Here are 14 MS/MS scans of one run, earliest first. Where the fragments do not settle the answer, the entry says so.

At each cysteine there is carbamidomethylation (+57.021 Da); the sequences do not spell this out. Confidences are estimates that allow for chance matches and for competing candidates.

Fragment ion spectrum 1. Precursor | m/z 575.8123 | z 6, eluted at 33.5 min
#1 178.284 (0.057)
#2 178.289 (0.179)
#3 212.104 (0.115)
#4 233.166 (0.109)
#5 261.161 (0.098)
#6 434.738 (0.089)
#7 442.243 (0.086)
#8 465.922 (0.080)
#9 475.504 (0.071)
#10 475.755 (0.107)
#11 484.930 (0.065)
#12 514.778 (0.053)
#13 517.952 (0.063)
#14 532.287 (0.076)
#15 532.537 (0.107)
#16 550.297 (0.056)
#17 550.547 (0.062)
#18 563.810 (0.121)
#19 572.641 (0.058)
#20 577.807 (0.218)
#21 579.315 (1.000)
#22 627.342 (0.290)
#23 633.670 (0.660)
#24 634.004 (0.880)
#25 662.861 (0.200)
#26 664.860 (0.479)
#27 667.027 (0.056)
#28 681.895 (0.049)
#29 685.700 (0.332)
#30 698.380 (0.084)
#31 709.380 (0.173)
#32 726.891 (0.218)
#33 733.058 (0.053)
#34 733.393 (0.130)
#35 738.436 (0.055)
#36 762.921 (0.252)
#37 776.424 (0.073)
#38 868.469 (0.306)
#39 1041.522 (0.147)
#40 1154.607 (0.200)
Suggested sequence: unassigned
Neutral mass: 3448.830 Da

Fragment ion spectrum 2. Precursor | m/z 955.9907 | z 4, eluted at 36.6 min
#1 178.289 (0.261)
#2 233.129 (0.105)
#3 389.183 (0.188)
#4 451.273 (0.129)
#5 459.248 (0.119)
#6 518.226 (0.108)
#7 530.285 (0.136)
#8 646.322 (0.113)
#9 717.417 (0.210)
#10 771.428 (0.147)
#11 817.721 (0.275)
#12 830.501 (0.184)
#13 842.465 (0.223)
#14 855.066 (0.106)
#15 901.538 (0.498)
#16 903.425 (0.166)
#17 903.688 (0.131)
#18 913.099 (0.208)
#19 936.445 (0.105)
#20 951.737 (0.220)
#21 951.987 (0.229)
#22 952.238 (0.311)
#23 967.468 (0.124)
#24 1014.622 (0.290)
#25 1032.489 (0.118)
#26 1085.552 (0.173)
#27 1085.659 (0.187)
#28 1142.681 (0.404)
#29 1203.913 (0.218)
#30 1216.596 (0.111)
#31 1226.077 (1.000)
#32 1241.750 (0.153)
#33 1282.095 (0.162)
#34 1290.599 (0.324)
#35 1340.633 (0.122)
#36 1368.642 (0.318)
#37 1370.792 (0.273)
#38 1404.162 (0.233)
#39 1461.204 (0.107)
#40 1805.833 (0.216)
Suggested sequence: KTSSLSILAIAGVEPYQEKPGEE(+14.02)YMNEAQLAHFR
Match confidence: 0.20
Lower-ranked matches: KTSSLSILAIAGVEPYQEKPGE(+14.02)EYMNEAQLAHFR 0.20
Localization is not certain.
Neutral mass: 3819.934 Da
Interpreted peaks, assuming the first:
  459.248 y3 +HFR
  530.285 y4 +A
  771.428 y6 +QL
  842.465 y7 +A
  1085.552 y9 +NE
  1216.596 y10 +M
  1805.833 y15
  903.425 y15++
  967.468 y16++ +K
  1226.077 y20++
  817.721 y20+++
  1290.599 y21++ +E
  1368.642 y23++ +GV
  1404.162 y24++ +A
  936.445 y24+++
  717.417 b7
  830.501 b8 +L
  901.538 b9 +A
  451.273 b9++
  1014.622 b10 +I
  1085.659 b11 +A
  1142.681 b12 +G
  1241.750 b13 +V
  1370.792 b14 +E
  1282.095 y21-NH3++
  951.737 precursor-NH3++++
  389.183 int(PYQ)
  518.226 int(EPYQ)
  646.322 int(PYQEK)
  951.987 precursor-NH3++++ isotope
  952.238 precursor-NH3++++ 2nd isotope

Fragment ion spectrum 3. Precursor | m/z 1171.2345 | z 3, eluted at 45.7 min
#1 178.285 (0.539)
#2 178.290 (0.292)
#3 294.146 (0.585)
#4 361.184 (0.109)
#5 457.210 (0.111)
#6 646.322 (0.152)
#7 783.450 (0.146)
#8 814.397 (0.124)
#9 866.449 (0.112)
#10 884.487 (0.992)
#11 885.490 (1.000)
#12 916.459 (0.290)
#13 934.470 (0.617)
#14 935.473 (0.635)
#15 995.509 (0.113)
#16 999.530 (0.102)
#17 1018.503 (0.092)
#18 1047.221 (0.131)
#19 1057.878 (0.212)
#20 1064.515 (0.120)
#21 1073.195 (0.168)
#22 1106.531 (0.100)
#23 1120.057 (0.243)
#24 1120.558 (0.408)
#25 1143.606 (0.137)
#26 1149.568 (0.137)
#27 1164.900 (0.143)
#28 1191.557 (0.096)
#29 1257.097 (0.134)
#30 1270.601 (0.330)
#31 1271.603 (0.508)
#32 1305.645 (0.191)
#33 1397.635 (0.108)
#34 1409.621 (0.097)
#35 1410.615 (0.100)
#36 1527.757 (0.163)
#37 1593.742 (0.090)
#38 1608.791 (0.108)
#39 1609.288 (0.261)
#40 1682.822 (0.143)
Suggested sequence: none found
Neutral mass: 3510.682 Da

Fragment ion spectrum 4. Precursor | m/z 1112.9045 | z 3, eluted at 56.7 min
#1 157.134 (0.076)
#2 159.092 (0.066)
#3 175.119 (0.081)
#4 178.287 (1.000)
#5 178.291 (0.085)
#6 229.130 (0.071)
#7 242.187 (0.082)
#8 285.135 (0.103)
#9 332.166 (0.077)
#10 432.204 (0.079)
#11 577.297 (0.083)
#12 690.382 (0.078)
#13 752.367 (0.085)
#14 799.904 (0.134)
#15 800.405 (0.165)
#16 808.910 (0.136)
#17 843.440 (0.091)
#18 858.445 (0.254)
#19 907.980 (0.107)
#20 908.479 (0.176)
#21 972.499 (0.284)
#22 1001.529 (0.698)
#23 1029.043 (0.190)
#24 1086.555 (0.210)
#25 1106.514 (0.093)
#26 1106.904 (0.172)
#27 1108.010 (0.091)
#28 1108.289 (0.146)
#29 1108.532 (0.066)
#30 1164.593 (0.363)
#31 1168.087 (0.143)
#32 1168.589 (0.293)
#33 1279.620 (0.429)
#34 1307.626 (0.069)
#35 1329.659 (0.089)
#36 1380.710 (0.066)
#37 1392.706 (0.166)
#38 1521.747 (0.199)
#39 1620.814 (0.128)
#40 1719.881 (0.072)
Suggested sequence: FHFIADKQNDISSIVVELDYPVDISEVSR picked at isotope +1
Match confidence: 0.99
Molecular formula: C150H231N37O49; Backbone bonds with an ion: 14 of 28; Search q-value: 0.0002; Neutral mass: 3335.692 Da (M+1 peak)
Interpreted peaks:
  175.119 y1 +R
  577.297 y5
  690.382 y6 +I
  1001.529 y9 +PVD
  1164.593 y10 +Y
  1279.620 y11 +D
  1392.706 y12 +L
  1521.747 y13 +E
  1620.814 y14 +V
  1719.881 y15 +V
  285.135 b2 +FH
  432.204 b3 +F
  1329.659 b11
  752.367 b13++ +SS
  808.910 b14++ +I
  858.445 b15++ +V
  907.980 b16++ +V
  972.499 b17++ +E
  1029.043 b18++ +L
  1086.555 b19++ +D
  1168.087 b20++ +Y
  908.479 y16-NH3++
  799.904 b14-H2O++
  800.405 b14-H2O++ isotope
  1168.589 b20++ isotope

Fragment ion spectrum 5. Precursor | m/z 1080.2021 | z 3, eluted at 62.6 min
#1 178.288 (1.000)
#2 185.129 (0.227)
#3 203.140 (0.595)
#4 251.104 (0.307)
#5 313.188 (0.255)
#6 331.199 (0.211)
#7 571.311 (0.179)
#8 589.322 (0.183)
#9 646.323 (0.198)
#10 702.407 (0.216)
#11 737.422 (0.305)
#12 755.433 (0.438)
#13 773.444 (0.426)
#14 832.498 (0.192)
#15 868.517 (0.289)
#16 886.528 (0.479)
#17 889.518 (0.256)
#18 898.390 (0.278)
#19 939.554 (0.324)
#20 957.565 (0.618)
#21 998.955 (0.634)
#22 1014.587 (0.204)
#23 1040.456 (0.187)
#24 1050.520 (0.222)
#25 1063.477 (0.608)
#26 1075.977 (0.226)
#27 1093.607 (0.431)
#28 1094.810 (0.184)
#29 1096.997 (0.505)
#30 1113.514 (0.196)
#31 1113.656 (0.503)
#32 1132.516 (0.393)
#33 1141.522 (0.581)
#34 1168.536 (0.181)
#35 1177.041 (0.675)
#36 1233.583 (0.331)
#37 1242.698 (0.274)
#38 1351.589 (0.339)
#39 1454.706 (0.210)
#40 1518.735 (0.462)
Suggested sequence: TSSLSILAIAGVEPYQEKPGEEYMNEAQLA
Match confidence: 0.90
Molecular formula: C142H224N34O50S; Precursor mass error: +2.9 ppm; Backbone bonds with an ion: 11 of 29; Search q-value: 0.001; Neutral mass: 3237.584 Da; Cleavage: one end was not made by the enzyme
Interpreted peaks:
  203.140 y2 +LA
  331.199 y3 +Q
  1351.589 y12
  998.955 y17++
  1063.477 y18++ +E
  1141.522 y20++ +GV
  1177.041 y21++ +A
  1233.583 y22++ +I
  589.322 b6
  702.407 b7 +L
  773.444 b8 +A
  886.528 b9 +I
  957.565 b10 +A
  1014.587 b11 +G
  1113.656 b12 +V
  1242.698 b13 +E
  1454.706 b27++
  1518.735 b28++ +Q
  185.129 y2-H2O
  313.188 y3-H2O
  1132.516 y20-H2O++
  1168.536 y21-NH3++
  571.311 b6-H2O
  755.433 b8-H2O
  868.517 b9-H2O
  939.554 b10-H2O
  646.323 int(PYQEK)

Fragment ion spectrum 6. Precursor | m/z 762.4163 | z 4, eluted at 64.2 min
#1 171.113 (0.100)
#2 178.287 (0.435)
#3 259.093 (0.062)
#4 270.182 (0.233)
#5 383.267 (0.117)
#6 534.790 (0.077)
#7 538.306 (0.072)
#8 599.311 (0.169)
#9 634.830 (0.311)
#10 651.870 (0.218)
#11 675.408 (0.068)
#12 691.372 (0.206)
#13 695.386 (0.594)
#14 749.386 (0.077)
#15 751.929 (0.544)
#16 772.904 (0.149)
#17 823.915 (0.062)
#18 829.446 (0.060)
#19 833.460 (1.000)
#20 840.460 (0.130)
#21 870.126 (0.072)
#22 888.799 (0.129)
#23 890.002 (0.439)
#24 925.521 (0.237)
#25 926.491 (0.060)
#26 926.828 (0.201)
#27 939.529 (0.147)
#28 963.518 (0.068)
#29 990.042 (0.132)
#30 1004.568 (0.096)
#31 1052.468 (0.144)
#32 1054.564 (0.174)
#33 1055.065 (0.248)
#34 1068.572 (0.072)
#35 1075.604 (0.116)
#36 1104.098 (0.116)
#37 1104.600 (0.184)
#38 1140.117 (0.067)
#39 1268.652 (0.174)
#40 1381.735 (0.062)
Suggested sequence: VAVIGGGNTAVEEALYLSNIASE(+14.02)VHLIHR
Match confidence: 0.85
Molecular formula: C135H220N38O42; Precursor mass error: +3.7 ppm; Backbone bonds with an ion: 15 of 28; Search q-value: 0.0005; Neutral mass: 3045.636 Da
Interpreted peaks:
  675.408 y5
  1004.568 y8 +SE(+14.02)V
  1075.604 y9 +A
  538.306 y9++
  651.870 y11++ +NI
  695.386 y12++ +S
  751.929 y13++ +L
  833.460 y14++ +Y
  890.002 y15++ +L
  925.521 y16++ +A
  990.042 y17++ +E
  1054.564 y18++ +E
  1104.098 y19++ +V
  888.799 y25+++
  926.491 y26+++ +I
  171.113 b2 +VA
  270.182 b3 +V
  383.267 b4 +I
  840.460 b10
  939.529 b11 +V
  1068.572 b12 +E
  1268.652 b14 +EA
  1381.735 b15 +L
  259.093 int(EE)
  1055.065 y18++ isotope
  1104.600 y19++ isotope

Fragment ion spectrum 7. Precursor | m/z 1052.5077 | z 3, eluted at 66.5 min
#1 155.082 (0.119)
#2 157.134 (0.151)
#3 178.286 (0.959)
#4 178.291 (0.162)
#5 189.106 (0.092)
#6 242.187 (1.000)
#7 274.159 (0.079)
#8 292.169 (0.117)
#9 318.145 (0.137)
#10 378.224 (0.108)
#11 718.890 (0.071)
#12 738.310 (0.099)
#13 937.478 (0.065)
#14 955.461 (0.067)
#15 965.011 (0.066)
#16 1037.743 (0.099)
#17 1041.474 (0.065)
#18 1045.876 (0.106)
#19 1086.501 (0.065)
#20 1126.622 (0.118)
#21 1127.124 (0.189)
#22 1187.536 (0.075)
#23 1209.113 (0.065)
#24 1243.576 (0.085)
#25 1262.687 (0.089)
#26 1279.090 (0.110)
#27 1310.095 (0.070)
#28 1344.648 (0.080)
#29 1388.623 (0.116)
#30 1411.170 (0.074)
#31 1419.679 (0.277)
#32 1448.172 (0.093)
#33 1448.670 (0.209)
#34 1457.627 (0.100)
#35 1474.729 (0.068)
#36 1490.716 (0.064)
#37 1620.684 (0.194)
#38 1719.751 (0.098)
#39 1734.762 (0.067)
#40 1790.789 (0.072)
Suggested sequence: PGYPAIAISDVSHISCVGNDFGFNDIFSR
Match confidence: 0.90
Molecular formula: C141H207N37O44S; Precursor mass error: +6.2 ppm; Backbone bonds with an ion: 7 of 28; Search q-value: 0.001; Neutral mass: 3154.501 Da
Interpreted peaks:
  955.461 y8
  1388.623 y12
  1734.762 y15 +SCV
  1243.576 y22++
  1279.090 y23++ +A
  1419.679 y26++ +PAI
  155.082 b2 +PG
  318.145 b3 +Y
  1411.170 y26-NH3++

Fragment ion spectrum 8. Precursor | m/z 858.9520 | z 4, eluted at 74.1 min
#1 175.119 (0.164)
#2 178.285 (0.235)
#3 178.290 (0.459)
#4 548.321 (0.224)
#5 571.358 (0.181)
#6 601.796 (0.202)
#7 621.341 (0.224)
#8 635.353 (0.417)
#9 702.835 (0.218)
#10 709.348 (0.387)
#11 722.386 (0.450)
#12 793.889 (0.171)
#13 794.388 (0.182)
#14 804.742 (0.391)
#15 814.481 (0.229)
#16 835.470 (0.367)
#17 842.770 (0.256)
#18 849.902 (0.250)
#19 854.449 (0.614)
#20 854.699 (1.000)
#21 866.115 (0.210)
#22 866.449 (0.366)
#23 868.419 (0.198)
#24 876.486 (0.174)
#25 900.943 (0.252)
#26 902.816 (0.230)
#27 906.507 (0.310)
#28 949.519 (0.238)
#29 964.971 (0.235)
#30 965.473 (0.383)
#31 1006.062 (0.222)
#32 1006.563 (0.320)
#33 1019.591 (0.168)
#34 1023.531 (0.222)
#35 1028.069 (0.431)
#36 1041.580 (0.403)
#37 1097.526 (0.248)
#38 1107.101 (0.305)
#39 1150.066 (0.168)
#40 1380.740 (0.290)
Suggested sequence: HFATFAYGLHLAEENVQLEQLLALSSPIYR picked at isotope +2
Match confidence: 0.85
Molecular formula: C159H240N40O45; Backbone bonds with an ion: 11 of 29; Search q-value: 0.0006; Neutral mass: 3431.779 Da (M+2 peak)
Interpreted peaks:
  175.119 y1 +R
  548.321 y4 +PIY
  635.353 y5 +S
  722.386 y6 +S
  835.470 y7 +L
  906.507 y8 +A
  1019.591 y9 +L
  794.388 b14++
  900.943 b16++ +NV
  964.971 b17++ +Q
  1150.066 b20++ +LEQ
  804.742 b21+++ +L
  866.115 b23+++ +LA
  866.449 b23+++ isotope
  965.473 b17++ isotope

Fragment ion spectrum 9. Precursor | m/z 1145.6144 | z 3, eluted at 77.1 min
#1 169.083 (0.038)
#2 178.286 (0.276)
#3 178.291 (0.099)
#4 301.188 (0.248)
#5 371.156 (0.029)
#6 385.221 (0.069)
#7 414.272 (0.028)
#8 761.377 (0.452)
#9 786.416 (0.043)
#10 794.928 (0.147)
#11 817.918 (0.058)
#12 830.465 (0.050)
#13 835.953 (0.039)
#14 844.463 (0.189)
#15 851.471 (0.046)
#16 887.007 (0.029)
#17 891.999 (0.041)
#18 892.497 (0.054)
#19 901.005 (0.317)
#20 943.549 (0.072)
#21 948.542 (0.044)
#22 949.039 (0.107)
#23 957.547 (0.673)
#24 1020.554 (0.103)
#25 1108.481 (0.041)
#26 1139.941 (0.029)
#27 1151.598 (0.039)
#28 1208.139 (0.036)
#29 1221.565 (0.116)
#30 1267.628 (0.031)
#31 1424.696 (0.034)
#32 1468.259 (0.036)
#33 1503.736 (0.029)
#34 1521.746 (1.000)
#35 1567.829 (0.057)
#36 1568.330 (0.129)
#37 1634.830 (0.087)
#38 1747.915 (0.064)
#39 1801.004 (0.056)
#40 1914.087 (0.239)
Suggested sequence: DLRPALKIVD(-18.01)AQGNDVLIPGTDMPAQYFLPGK
Match confidence: 0.20
Lower-ranked matches: DLRPALKIVDAQGND(-18.01)VLIPGTDMPAQYFLPGK 0.15
Localization is not certain.
Neutral mass: 3433.821 Da
Interpreted peaks, assuming the first:
  301.188 y3 +PGK
  414.272 y4 +L
  1020.554 y9
  1151.598 y10 +M
  1424.696 y13 +GTD
  1521.746 y14 +P
  761.377 y14++
  1634.830 y15 +I
  817.918 y15++
  1747.915 y16 +L
  385.221 b3 +DLR
  794.928 b15++
  844.463 b16++ +V
  1801.004 b17 +L
  901.005 b17++
  1914.087 b18 +I
  957.547 b18++
  1208.139 b23++
  1567.829 b29++
  1503.736 y14-H2O
  786.416 b15-NH3++
  835.953 b16-NH3++
  891.999 b17-H2O++
  892.497 b17-NH3++
  948.542 b18-H2O++
  949.039 b18-NH3++
  1139.941 precursor-NH3+++
  371.156 int(PGTD)
  1568.330 b29++ isotope

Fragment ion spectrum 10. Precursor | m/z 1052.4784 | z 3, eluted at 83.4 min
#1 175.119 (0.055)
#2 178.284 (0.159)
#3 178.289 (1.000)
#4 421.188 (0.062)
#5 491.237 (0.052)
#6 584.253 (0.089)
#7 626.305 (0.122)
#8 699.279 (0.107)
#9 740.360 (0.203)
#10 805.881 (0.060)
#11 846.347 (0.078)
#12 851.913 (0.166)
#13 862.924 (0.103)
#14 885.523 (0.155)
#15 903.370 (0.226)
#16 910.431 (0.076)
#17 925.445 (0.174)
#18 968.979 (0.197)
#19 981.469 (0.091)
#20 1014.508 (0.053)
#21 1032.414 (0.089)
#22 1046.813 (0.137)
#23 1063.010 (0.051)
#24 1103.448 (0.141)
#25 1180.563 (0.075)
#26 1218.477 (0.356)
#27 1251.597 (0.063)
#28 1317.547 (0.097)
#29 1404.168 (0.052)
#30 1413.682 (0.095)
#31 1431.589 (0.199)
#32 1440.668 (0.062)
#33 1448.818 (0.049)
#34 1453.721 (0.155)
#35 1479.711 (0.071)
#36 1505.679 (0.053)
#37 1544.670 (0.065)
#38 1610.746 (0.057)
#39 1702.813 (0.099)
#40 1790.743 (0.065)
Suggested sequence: HDGTISADIAAQALDMLNVDAEGFDYMDR picked at isotope +1
Match confidence: 0.99
Molecular formula: C133H204N36O49S2; Backbone bonds with an ion: 18 of 28; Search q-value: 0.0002; Neutral mass: 3154.413 Da (M+1 peak)
Interpreted peaks:
  175.119 y1 +R
  421.188 y3 +MD
  584.253 y4 +Y
  699.279 y5 +D
  846.347 y6 +F
  903.370 y7 +G
  1032.414 y8 +E
  1103.448 y9 +A
  1218.477 y10 +D
  1317.547 y11 +V
  1431.589 y12 +N
  1544.670 y13 +L
  1790.743 y15 +DM
  910.431 b9
  981.469 b10 +A
  491.237 b10++
  1180.563 b12 +AQ
  1251.597 b13 +A
  626.305 b13++
  1479.711 b15 +LD
  740.360 b15++
  1610.746 b16 +M
  805.881 b16++
  968.979 b19++ +LNV

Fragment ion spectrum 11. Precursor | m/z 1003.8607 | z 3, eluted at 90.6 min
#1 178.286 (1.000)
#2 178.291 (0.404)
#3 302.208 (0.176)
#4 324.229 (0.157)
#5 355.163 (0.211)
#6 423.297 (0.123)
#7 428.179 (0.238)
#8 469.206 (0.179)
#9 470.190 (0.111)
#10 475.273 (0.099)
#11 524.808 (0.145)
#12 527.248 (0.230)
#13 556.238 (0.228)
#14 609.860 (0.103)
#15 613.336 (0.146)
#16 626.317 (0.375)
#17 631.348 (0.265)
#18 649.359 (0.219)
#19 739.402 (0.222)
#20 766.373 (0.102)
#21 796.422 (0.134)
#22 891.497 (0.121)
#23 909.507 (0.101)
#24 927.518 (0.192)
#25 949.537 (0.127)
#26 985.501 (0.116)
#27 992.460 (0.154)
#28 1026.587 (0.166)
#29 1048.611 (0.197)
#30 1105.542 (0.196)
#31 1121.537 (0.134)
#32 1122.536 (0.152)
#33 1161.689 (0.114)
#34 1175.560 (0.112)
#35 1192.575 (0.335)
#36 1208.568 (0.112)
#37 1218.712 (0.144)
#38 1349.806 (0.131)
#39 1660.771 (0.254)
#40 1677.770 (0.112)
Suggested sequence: ALMM(+15.99)STNNILSPANGEPIIVPSQDVVLGL
Match confidence: 0.50
Lower-ranked matches: ALM(+15.99)MSTNNILSPANGEPIIVPSQDVVLGL 0.40
Localization is not certain.
Neutral mass: 3008.560 Da
Interpreted peaks, assuming the first:
  302.208 y3 +LGL
  927.518 y9
  1026.587 y10 +V
  1349.806 y13 +PII
  992.460 b9
  1105.542 b10 +L
  1192.575 b11 +S
  1660.771 b16
  909.507 y9-H2O
  324.229 int(PII)
  423.297 int(PIIV)
  428.179 int(PSQD)
  469.206 int(PANGE)
  527.248 int(PSQDV)
  626.317 int(PSQDVV)

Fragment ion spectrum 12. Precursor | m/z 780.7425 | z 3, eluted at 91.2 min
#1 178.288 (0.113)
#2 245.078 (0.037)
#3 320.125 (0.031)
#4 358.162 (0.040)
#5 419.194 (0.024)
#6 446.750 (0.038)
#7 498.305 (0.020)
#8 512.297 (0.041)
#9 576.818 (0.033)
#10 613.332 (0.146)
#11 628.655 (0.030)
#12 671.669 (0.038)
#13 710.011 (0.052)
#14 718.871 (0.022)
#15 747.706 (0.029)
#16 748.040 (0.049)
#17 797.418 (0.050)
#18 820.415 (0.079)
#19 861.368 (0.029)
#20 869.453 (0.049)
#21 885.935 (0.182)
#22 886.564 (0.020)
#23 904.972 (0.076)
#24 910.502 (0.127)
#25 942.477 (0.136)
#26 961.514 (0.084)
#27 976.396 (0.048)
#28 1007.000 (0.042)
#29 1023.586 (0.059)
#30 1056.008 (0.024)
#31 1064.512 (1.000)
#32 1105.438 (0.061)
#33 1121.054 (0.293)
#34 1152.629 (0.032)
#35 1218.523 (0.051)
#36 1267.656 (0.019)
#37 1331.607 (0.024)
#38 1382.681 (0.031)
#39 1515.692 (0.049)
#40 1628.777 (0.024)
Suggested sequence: DGFVIAGGGGMVVVE(+14.02)ELEHALAR
Match confidence: 0.10
Lower-ranked matches: DGFVIAGGGGMVVVEE(+14.02)LEHALAR 0.10; DGFVIAGGGGMVVVEELE(+14.02)HALAR 0.10
Localization is not certain.
Neutral mass: 2339.206 Da
Interpreted peaks, assuming the first:
  869.453 y17++
  904.972 y18++ +A
  961.514 y19++ +I
  320.125 b3 +DGF
  419.194 b4 +V

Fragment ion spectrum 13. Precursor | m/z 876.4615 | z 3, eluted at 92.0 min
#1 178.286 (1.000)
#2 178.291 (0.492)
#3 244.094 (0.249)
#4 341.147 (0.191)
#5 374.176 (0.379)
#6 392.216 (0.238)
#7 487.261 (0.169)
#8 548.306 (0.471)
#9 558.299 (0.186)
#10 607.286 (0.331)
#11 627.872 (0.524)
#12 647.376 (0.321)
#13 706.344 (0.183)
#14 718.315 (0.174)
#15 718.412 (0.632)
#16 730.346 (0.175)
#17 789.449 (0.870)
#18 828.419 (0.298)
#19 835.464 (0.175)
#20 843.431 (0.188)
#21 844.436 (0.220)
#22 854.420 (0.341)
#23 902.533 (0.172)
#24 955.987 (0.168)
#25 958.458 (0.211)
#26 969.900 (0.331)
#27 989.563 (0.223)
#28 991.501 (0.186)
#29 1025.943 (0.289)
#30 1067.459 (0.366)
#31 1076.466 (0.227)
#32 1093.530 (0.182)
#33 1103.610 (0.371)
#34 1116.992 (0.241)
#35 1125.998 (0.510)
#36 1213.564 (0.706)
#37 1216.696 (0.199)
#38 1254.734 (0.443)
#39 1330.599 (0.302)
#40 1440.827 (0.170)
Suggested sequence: EMLIADGIDPNELLNSLAAVK(+27.99)SGTK
Match confidence: 0.90
Molecular formula: C113H191N29O40S; Precursor mass error: +3.9 ppm; Backbone bonds with an ion: 15 of 24; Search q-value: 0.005; Neutral mass: 2626.363 Da
Interpreted peaks:
  392.216 y4
  548.306 y5 +K(+27.99)
  647.376 y6 +V
  718.412 y7 +A
  789.449 y8 +A
  902.533 y9 +L
  989.563 y10 +S
  1103.610 y11 +N
  1216.696 y12 +L
  835.464 y16++
  374.176 b3 +EML
  487.261 b4 +I
  558.299 b5 +A
  730.346 b7 +DG
  843.431 b8 +I
  958.458 b9 +D
  244.094 int(ADG)
  341.147 int(PNE)

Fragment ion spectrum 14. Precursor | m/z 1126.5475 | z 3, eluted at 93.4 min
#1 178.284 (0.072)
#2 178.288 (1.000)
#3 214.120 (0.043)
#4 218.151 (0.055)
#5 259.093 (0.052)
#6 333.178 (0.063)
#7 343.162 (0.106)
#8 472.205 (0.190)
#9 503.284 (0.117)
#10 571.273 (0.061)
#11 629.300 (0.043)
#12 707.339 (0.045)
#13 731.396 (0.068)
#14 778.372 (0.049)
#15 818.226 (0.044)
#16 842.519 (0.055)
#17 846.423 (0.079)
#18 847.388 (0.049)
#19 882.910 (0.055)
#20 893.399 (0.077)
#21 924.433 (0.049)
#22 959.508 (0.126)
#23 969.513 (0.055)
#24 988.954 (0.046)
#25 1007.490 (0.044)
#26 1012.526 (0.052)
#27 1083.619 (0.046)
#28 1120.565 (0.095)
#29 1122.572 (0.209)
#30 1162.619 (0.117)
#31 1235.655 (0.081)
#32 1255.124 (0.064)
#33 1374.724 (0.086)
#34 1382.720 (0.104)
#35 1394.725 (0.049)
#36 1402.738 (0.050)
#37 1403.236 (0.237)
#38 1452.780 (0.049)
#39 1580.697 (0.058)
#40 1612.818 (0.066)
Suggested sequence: GTIQYLQDCATEAEIATEFLYIDDIGLGEK picked at isotope +1
Match confidence: 0.90
Molecular formula: C149H230N34O53S; Backbone bonds with an ion: 10 of 29; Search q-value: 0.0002; Neutral mass: 3376.621 Da (M+1 peak)
Interpreted peaks:
  333.178 y3 +GEK
  503.284 y5 +GL
  731.396 y7 +DI
  846.423 y8 +D
  959.508 y9 +I
  1122.572 y10 +Y
  1235.655 y11 +L
  1382.720 y12 +F
  1612.818 y14 +TE
  1580.697 b14

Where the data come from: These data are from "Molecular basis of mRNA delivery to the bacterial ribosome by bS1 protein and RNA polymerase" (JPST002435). Species of origin: Escherichia coli. The study examines how the 30S ribosomal subunit is recruited to mRNAs by ribosomal protein bS1 and RNA polymerase, combining cryo-EM, single-molecule fluorescence and whole-cell cross-linking mass spectrometry. These runs are peptide size-exclusion fractions of one cross-linked E. coli sample enriched by RNA polymerase (RpoB) pull-down, each injected once or twice. The sample: fraction: peptide SEC fraction 6. Enzyme used for proteolysis: trypsin. MS/MS on Orbitrap Fusion Lumos, fragmentation by HCD.